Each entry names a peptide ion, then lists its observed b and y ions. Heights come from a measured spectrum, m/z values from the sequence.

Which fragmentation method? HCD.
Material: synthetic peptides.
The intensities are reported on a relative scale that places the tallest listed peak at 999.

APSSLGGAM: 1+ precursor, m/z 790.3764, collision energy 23
150.058	6	y(1)
169.097	32	b(2)
221.095	5	y(2)
256.129	17	b(3)
278.117	9	y(3)
335.138	29	y(4)
343.161	71	b(4)
448.222	124	y(5)
456.245	449	b(5)
513.267	240	b(6)
535.254	129	y(6)
570.288	268	b(7)
622.286	66	y(7)
641.325	999	b(8)
719.339	136	y(8)

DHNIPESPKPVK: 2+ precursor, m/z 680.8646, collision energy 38
147.113	260	y(1)
253.093	999	b(2)
343.234	343	y(3)
367.136	835	b(3)
480.220	77	b(4)
568.382	137	y(5)
881.509	498	y(8)
994.593	52	y(9)

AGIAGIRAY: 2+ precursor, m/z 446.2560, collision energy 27
129.066	21	b(2)
182.081	52	y(1)
242.150	259	b(3)
253.118	12	y(2)
313.187	59	b(4)
320.200	2	b(7) 2+
325.685	17	y(6) 2+
355.719	4	b(8) 2+
370.208	15	b(5)
382.227	41	y(7) 2+
409.219	50	y(3)
410.737	4	y(8) 2+
483.293	2	b(6)
522.303	71	y(4)
579.325	701	y(5)
639.394	18	b(7)
650.362	999	y(6)
710.431	38	b(8)
763.446	35	y(7)
820.468	60	y(8)